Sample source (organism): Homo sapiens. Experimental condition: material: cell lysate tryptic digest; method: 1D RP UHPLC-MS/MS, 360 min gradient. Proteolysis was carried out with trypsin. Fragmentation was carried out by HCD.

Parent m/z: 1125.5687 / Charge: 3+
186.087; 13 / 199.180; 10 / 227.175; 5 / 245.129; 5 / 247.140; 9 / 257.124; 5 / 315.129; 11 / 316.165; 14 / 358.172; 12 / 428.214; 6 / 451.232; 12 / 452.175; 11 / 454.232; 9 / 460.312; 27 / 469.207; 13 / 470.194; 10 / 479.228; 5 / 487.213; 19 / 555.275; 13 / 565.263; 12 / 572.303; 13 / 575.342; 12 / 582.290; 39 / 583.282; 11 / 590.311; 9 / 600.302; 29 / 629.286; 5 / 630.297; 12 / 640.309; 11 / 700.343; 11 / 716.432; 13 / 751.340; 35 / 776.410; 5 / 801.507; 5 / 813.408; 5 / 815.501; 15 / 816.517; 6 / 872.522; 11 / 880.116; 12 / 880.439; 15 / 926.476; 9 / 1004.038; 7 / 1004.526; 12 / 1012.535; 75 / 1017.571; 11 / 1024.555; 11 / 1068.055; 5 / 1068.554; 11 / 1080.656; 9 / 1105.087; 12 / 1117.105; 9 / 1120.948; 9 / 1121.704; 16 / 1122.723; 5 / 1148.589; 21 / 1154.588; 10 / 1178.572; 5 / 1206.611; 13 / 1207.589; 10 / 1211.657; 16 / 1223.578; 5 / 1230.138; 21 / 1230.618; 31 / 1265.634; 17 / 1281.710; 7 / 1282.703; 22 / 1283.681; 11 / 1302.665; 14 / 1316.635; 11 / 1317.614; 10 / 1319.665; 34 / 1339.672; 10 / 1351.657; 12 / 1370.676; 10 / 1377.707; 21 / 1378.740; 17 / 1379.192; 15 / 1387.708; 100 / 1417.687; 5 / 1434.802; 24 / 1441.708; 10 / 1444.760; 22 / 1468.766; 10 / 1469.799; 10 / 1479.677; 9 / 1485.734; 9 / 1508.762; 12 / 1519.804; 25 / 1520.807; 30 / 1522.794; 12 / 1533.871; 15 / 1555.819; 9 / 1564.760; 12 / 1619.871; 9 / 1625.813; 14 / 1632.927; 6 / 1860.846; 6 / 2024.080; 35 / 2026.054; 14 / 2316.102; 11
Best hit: TAGQELPFAYSGQPGGSGLSSVAGHTDLIDSLLK with an M+1 precursor
How sure: 90%
Chemical formula: C148H233N39O51
Intensity explained: 43%
Protein: Mastermind-like protein 1 (MAML1, Q92585)
Position in protein: 965-998
Stretches of unproven order: T1-Q4, P7-F8, G12-Q13, P14-L19, S20-V22, G24-H25, T26-D27, S31-K34
Peak identities: 257.124 (int(AGQ)), 315.129 (int(GQE)), 316.165 (int(PFA)), 358.172 (b4), 428.214 (int(GQEL)), 460.312 (y4), 469.207 (b5-H2O), 470.194 (b5-NH3), 479.228 (int(PFAY)), 487.213 (b5), 572.303 (a6), 575.342 (y5), 582.290 (b6-H2O), 583.282 (b6-NH3), 600.302 (b6), 801.507 (y7), 1004.038 (y21-NH3^2+), 1012.535 (y21^2+), 1017.571 (y9), 1068.055 (y22-NH3^2+), 1068.554 (y22-NH3^2+ isotope), 1105.087 (y23^2+), 1148.589 (y24^2+), 1211.657 (y11), 1230.138 (y25^2+), 1265.634 (y26^2+), 1282.703 (y12), 1379.192 (y28-NH3^2+), 1387.708 (y28^2+), 1508.762 (y30^2+), 1555.819 (y15), 2024.080 (y21)